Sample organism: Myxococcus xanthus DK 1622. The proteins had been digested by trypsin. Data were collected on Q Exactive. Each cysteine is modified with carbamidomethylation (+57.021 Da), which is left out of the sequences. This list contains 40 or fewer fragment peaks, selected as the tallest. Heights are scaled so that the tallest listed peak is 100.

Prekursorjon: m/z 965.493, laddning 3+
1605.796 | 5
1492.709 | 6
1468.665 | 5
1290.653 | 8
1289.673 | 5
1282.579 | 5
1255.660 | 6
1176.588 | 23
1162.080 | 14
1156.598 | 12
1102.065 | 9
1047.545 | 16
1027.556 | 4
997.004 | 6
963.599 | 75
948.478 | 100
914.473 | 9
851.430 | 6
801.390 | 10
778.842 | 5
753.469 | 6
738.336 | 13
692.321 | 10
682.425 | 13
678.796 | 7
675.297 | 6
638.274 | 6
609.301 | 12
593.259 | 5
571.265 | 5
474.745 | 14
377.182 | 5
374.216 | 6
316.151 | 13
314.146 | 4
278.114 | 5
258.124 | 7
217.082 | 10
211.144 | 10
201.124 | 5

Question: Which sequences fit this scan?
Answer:
- TDVYNVPIHGPPSDLIEVPLESFAER (firm)

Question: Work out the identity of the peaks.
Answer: [(948.48, "y8"), (1176.59, "y10"), (1047.55, "y9"), (474.75, "y8^2"), (738.34, "y6"), (316.15, "b3"), (609.30, "y5"), (692.32, "b6"), (211.14, "int(PI)"), (217.08, "b2"), (1102.07, "y20^2"), (1290.65, "b12"), (851.43, "y7"), (675.30, "b6-17"), (997.00, "y18^2"), (1492.71, "b14"), (1289.67, "y11"), (278.11, "int(YN)"), (593.26, "b5"), (377.18, "int(VYN)"), (1605.80, "b15")]
Probably mixed in: AWANQPPTGLLYLWGLDEGGHAGDAGAR/3 at m/z 965.14, with b2 258.12, y4 374.22, b5 571.27, y14 1282.58, y15 1468.67